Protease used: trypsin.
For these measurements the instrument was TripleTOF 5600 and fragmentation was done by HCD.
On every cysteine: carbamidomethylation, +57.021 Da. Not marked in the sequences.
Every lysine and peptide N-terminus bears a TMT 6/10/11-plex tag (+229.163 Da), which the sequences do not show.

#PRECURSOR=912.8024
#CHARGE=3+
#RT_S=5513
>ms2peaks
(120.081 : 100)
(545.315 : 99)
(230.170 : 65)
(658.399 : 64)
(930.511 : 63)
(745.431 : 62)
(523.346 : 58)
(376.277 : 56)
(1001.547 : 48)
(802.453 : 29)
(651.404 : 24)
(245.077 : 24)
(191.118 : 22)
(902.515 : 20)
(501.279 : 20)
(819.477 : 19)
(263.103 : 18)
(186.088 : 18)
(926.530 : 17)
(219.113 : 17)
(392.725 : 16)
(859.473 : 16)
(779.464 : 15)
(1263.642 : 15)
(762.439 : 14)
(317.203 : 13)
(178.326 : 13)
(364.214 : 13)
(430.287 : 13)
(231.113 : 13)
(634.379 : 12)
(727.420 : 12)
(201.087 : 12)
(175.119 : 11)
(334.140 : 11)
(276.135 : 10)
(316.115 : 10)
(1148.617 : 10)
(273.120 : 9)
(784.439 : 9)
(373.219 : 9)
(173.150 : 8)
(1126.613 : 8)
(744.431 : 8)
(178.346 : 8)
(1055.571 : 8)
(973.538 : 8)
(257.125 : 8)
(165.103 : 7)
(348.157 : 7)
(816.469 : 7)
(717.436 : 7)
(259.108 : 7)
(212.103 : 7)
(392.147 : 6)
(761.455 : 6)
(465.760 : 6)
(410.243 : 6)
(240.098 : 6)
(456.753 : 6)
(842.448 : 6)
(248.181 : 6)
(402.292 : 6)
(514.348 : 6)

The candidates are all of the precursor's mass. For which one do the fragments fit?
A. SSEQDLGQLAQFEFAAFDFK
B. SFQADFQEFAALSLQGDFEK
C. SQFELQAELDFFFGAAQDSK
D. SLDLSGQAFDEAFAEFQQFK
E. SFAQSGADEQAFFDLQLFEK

SLDLSGQAFDEAFAEFQQFK, choice D.

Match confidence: confident
Annotation:
* 120.08 = imm F
* 545.32 = b3
* 230.17 = whole tag
* 658.40 = b4
* 930.51 = b7
* 745.43 = b5
* 523.35 = y2
* 376.28 = y1
* 1001.55 = b8
* 802.45 = b6
* 651.40 = y3
* 245.08 = internal DE
* 191.12 = internal AF-CO
* 902.52 = a7
* 263.10 = internal FD
* 186.09 = internal GQ
* 926.53 = y5
* 219.11 = internal AF
* 779.46 = y4
* 1263.64 = b10
* 762.44 = y4-NH3
* 317.20 = b1
* 430.29 = b2
* 634.38 = y3-NH3
* 727.42 = b5-H2O
* 201.09 = internal EA
* 334.14 = internal AFD
* 276.14 = internal FQ
* 316.12 = internal DEA
* 1148.62 = b9
* 273.12 = internal SGQ
* 784.44 = b6-H2O
* 1126.61 = y7
* 1055.57 = y6
* 257.13 = internal QQ
* 348.16 = internal EAF
* 717.44 = a5
* 392.15 = internal FDE
* 761.46 = y4-H2O
* 402.29 = a2